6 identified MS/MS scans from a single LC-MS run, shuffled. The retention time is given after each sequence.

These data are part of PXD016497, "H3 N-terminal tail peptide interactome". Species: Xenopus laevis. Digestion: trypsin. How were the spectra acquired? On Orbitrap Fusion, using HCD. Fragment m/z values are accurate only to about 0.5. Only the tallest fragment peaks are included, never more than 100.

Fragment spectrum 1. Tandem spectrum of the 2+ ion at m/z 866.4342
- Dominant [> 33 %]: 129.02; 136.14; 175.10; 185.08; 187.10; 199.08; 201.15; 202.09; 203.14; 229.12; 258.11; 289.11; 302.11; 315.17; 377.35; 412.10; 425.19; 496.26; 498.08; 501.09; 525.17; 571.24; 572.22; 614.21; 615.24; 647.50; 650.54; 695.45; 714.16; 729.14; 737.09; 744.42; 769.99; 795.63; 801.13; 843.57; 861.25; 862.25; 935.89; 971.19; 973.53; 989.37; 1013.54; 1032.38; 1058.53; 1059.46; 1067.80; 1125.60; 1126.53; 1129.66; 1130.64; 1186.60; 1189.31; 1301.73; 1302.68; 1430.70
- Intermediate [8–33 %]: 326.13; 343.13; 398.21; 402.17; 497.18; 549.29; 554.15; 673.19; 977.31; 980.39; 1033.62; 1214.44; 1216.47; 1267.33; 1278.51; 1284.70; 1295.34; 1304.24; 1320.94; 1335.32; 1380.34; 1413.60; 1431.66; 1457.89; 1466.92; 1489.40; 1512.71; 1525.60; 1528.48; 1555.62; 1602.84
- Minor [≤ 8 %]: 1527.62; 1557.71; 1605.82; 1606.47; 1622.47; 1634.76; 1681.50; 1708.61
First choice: MAVEDGASEIDIVINR
Confidence in the match: 99%
Peak identities: 203.14: b2, 1301.73: y12, 501.09: y4, 729.14: y6, 1058.53: y9, 1302.68: y12 M+1, 175.10: y1 or a2, 801.13: y15++, 1186.60: y11, 302.11: b3, 1059.46: y9 M+1, 185.08: b2-H2O, 1430.70: y13, 614.21: y5, 1129.66: y10, 289.11: y2, 402.17: y3, 1431.66: y13 M+1, 1284.70: y12-NH3, 1413.60: y13-NH3, 1512.71: y14-NH3, 1557.71: b15
Elution time: 73.0 minutes

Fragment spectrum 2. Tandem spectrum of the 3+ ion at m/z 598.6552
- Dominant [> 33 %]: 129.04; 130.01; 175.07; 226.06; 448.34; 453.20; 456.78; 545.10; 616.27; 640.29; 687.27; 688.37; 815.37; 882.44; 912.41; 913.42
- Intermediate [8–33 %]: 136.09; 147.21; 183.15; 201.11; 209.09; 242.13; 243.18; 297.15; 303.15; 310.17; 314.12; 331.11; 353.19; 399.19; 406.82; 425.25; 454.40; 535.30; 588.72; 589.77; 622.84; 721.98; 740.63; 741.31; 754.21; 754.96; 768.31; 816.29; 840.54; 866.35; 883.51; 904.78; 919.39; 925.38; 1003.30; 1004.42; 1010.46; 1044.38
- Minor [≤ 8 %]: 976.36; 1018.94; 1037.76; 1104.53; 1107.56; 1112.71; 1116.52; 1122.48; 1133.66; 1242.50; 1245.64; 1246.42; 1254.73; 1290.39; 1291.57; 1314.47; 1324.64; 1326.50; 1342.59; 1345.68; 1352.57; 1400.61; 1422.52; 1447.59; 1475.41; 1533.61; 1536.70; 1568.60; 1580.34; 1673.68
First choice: NKPIVNTDPQAAELQR
Confidence in the match: 99%
Peak identities: 687.27: y6, 912.41: y8, 456.78: y8++, 616.27: y5, 545.10: y4, 913.42: y8 M+1, 226.06: b2-NH3, 815.37: y7, 688.37: y6 M+1, 882.44: b8, 453.20: b4, 175.07: y1, 243.18: b2, 589.77: b11++, 535.30: b5-NH3, 209.09: y3++, 399.19: y3-NH3, 425.25: a4, 816.29: y7 M+1, 840.54: y15++, 883.51: b8 M+1, 303.15: y2, 1010.46: y9-NH3, 1242.50: y11, 1107.56: b10, 1324.64: y12-NH3
Elution time: 17.1 minutes

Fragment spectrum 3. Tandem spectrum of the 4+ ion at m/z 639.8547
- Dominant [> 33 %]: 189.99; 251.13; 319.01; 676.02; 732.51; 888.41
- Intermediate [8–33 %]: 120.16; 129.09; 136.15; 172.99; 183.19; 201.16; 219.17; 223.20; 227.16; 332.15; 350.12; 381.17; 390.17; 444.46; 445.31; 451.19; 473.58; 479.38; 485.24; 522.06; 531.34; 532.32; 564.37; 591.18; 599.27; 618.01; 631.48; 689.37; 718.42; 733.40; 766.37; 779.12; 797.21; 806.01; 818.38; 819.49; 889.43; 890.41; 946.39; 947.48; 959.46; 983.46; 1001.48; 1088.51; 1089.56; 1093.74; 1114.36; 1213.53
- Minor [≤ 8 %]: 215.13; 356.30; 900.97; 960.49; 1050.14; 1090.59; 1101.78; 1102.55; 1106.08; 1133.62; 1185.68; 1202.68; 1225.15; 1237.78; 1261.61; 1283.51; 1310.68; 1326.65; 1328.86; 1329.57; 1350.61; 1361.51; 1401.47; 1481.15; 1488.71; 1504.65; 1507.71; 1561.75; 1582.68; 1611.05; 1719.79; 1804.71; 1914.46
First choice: HLVMKDVRSAVNLFQEASSLLAK
Confidence in the match: 99%
Peak identities: 676.02: b12++, 732.51: b13++, 251.13: b2, 818.38: y8, 120.16: F immonium, 806.01: b14++, 444.46: y4, 689.37: y7, 129.09: y1-H2O, 946.39: y9, 451.19: b12+++, 332.15: b3-H2O, 201.16: y2-NH3, 947.48: y9 M+1, 350.12: b3, 1093.74: y10, 531.34: y5, 591.18: b5-H2O, 1350.61: b12
Elution time: 85.7 minutes

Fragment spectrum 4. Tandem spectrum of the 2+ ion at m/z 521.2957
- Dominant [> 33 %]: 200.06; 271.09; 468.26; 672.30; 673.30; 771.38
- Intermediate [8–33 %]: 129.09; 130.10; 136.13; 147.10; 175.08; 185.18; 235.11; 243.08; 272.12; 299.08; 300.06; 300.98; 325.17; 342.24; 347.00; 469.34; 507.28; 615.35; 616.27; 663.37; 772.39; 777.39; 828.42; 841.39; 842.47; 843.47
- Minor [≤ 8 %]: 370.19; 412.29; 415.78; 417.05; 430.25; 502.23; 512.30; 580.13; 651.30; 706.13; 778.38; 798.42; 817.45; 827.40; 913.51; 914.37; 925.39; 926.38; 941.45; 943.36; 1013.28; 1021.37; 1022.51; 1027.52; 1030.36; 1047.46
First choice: GAAAVGFPVPR
Confidence in the match: 99%
Peak identities: 672.30: y6, 673.30: y6 M+1, 200.06: b3, 468.26: y4, 771.38: y7, 271.09: b4, 129.09: b2, 772.39: y7 M+1, 243.08: a4, 615.35: y5, 842.47: y8, 272.12: y2, 175.08: y1, 469.34: y4 M+1, 843.47: y8 M+1, 616.27: y5 M+1, 512.30: parent-H2O++, 370.19: b5, 913.51: y9, 914.37: y9 M+1
Elution time: 44.1 minutes

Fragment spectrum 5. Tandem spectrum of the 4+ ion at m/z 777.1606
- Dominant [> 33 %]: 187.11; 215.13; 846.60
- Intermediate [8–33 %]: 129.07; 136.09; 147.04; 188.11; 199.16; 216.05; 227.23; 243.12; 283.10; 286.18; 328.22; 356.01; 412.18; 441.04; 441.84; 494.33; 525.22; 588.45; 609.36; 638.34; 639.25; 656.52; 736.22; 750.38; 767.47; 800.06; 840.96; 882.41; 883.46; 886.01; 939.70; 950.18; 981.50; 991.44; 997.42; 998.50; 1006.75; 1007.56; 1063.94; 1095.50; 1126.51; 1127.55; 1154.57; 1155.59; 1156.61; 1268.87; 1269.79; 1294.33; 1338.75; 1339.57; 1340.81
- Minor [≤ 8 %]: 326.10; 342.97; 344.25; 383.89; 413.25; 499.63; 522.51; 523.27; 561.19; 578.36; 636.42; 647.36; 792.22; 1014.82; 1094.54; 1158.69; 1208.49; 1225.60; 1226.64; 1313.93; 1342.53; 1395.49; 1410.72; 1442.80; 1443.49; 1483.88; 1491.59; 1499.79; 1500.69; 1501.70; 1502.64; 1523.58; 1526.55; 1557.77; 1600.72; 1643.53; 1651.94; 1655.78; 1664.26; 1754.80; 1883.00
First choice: TIILEPGKEILQGDVGCNVEDPYKTFVK
Confidence in the match: 99%
Peak identities: 187.11: a2, 215.13: b2, 441.84: y7++, 1127.55: y20++, 328.22: b3, 1126.51: y9, 997.42: y8, 882.41: y7, 1268.87: y23++, 750.38: y13++, 129.07: y1-H2O, 767.47: y6-H2O, 800.06: y14++, 998.50: y8 M+1, 886.01: y16++, 136.09: Y immonium, 981.50: b9, 147.04: y1, 950.18: y17++, 1006.75: y18++, 494.33: y4, 1094.54: b10, 1225.60: y10, 1226.64: y10 M+1, 1208.49: y10-NH3, 1499.79: y13
Elution time: 79.2 minutes

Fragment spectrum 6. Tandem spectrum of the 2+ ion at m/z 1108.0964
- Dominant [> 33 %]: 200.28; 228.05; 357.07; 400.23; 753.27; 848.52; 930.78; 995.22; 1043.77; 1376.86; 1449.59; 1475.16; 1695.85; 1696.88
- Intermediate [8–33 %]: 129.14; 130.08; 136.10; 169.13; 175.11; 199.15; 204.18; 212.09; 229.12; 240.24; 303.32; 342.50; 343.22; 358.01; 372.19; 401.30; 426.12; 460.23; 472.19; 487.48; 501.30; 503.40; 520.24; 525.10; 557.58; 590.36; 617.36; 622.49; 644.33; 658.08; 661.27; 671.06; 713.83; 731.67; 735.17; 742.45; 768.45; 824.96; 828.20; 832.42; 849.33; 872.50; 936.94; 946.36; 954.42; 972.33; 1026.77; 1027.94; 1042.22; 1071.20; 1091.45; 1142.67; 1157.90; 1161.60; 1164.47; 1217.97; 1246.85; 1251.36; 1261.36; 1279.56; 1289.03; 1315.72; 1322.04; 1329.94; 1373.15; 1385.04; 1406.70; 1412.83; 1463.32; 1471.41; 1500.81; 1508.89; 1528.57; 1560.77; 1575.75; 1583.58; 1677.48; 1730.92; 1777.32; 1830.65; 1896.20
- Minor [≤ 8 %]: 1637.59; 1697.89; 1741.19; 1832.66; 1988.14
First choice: NIEYPVDLEVSKDLLSPGVK
Confidence in the match: 99%
Peak identities: 228.05: b2, 357.07: b3, 1043.77: y10, 848.52: y16++, 1696.88: y16 M+1, 200.28: a2, 1695.85: y16, 400.23: y4, 520.24: b4, 1142.67: y11, 487.48: y5, 136.10: Y immonium, 129.14: y1-H2O, 617.36: b5, 358.01: b3 M+1, 303.32: y3, 401.30: y4 M+1, 1988.14: y18
Elution time: 81.3 minutes